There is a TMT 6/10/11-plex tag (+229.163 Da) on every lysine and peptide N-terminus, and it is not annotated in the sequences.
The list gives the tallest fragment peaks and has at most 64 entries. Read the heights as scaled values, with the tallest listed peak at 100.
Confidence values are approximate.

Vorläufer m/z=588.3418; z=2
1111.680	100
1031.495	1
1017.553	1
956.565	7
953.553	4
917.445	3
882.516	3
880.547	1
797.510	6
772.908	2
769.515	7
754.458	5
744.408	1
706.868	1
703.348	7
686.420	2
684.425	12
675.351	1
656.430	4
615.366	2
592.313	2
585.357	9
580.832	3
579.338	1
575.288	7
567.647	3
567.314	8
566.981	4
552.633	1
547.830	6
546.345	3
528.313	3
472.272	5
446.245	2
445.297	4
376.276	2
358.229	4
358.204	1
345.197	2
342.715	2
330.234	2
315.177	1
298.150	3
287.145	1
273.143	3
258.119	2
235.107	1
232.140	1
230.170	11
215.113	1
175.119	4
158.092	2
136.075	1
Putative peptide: QNLVIM[Oxidation]GR (0.99)
Chemical formula: C47[13C]4H91N14[15N]O14S | Monoisotopic mass: 1174.6695 Da | Error: -0.4 ppm | Matched intensity: 28% | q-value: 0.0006
Fragment annotation:
1111.680	100 unassigned
1031.495	1 unassigned
1017.553	1 unassigned
956.565	7 unassigned
953.553	4 unassigned
917.445	3 unassigned
882.516	3 unassigned
880.547	1 b6-CH4SO
797.510	6 b5
772.908	2 unassigned
769.515	7 a5
754.458	5 y7-CH4SO
744.408	1 unassigned
706.868	1 unassigned
703.348	7 unassigned
686.420	2 unassigned
684.425	12 b4
675.351	1 unassigned
656.430	4 a4
615.366	2 unassigned
592.313	2 unassigned
585.357	9 b3
580.832	3 unassigned
579.338	1 p-H2O++
575.288	7 unassigned
567.647	3 unassigned
567.314	8 unassigned
566.981	4 unassigned
552.633	1 unassigned
547.830	6 unassigned
546.345	3 unassigned
528.313	3 unassigned
472.272	5 b2
446.245	2 unassigned
445.297	4 unassigned
376.276	2 unassigned
358.229	4 b1
358.204	1 unassigned
345.197	2 unassigned
342.715	2 unassigned
330.234	2 a1
315.177	1 y3-CH4SO
298.150	3 unassigned
287.145	1 unassigned
273.143	3 unassigned
258.119	2 unassigned
235.107	1 unassigned
232.140	1 y2
230.170	11 whole tag
215.113	1 y2-NH3
175.119	4 y1
158.092	2 y1-NH3
136.075	1 unassigned

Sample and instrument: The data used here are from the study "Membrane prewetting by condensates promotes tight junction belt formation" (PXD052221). The biological source of the sample is Canis lupus familiaris. Conditions of this sample: strain: MDCK-II. The digestion used trypsin. Which instrument? Orbitrap Fusion Lumos.